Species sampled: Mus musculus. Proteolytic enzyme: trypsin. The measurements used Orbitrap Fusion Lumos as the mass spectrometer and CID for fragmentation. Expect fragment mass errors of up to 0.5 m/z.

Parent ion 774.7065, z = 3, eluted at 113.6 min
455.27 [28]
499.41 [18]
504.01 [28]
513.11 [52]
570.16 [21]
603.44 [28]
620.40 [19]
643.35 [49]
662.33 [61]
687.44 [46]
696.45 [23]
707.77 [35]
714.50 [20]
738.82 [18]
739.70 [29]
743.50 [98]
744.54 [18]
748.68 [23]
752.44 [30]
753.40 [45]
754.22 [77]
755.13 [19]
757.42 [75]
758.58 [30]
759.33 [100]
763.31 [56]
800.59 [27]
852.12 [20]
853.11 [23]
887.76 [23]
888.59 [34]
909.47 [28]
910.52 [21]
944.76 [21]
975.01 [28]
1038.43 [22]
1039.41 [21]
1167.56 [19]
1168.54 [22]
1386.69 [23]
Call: [TMT6plex]-AVVLTSHSMEEC[Carbamidomethyl]EALC[Carbamidomethyl]TR
P(correct): 90%
Modifications: a TMT 6/10/11-plex tag on the N-terminus, carbamidomethylation on C12 and carbamidomethylation on C16 | Elemental formula: C92[13C]4H161N26[15N]O33S3 | Theoretical neutral mass: 2321.1017 Da | Precursor mass error: -1.7 ppm | Backbone bonds with an ion: 8 of 17 | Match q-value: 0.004 | Species: Mus musculus | Precursor neutral mass: 2321.098 Da | Order not fixed by the main ion series: A1-V3, L4-S6, H7-S8, C12-E13, L15-R18
Identified fragments:
455.27 [28] = y7^2
499.41 [18] = b3
504.01 [28] = none
513.11 [52] = b8^2
570.16 [21] = none
603.44 [28] = none
620.40 [19] = y5
643.35 [49] = none
662.33 [61] = none
687.44 [46] = none
696.45 [23] = none
707.77 [35] = b11^2
714.50 [20] = none
738.82 [18] = none
739.70 [29] = none
743.50 [98] = none
744.54 [18] = none
748.68 [23] = none
752.44 [30] = none
753.40 [45] = none
754.22 [77] = none
755.13 [19] = none
757.42 [75] = none
758.58 [30] = none
759.33 [100] = none
763.31 [56] = none
800.59 [27] = b6
852.12 [20] = b13^2
853.11 [23] = none
887.76 [23] = b14^2
888.59 [34] = none
909.47 [28] = y7
910.52 [21] = none
944.76 [21] = none
975.01 [28] = none
1038.43 [22] = y8
1039.41 [21] = none
1167.56 [19] = y9
1168.54 [22] = none
1386.69 [23] = none